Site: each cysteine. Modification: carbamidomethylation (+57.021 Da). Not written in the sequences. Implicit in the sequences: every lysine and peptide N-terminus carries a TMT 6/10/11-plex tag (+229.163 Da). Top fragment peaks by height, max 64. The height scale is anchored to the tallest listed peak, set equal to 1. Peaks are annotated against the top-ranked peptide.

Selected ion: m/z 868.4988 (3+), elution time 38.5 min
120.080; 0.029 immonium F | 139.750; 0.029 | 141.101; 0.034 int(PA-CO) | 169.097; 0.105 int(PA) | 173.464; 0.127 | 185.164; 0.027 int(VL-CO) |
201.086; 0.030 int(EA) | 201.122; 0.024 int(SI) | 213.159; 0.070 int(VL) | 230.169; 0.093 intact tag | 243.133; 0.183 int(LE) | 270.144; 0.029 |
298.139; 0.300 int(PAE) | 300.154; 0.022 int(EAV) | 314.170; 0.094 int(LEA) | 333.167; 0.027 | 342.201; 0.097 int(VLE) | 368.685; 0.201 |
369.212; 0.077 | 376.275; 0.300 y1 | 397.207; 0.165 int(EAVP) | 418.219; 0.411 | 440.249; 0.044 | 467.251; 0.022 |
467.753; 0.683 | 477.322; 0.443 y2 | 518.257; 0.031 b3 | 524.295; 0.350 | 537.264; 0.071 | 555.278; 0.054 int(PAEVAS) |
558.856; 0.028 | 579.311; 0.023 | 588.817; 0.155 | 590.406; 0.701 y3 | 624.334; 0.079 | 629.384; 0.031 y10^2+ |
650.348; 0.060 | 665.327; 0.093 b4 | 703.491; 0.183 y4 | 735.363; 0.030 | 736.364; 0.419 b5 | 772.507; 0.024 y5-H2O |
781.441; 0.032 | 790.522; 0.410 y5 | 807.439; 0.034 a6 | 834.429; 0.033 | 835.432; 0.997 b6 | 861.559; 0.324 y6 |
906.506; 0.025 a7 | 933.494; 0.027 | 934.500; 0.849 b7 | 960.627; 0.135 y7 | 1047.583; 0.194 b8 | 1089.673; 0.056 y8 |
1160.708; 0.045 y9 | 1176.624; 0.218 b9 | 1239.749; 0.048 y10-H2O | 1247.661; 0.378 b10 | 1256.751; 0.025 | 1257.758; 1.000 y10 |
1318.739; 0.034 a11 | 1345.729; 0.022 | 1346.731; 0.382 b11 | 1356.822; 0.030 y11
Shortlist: {"AGCFAVVLEAVPAEVASIITK": "99%"}
PTMs: only the fixed ones
Elemental formula: C113[13C]8H201N25[15N]2O33S
Precursor mass error: -2.5 ppm
Backbone bonds with an ion: 18 of 20
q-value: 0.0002
Order not fixed by the main ion series: A1-C3

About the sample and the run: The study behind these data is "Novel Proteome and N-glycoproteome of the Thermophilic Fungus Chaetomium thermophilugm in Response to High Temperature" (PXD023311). Sampled organism(s): Thermochaetoides thermophila. The proteins underwent trypsin digestion. Spectra were acquired by HCD fragmentation; the instrument was Q Exactive Plus.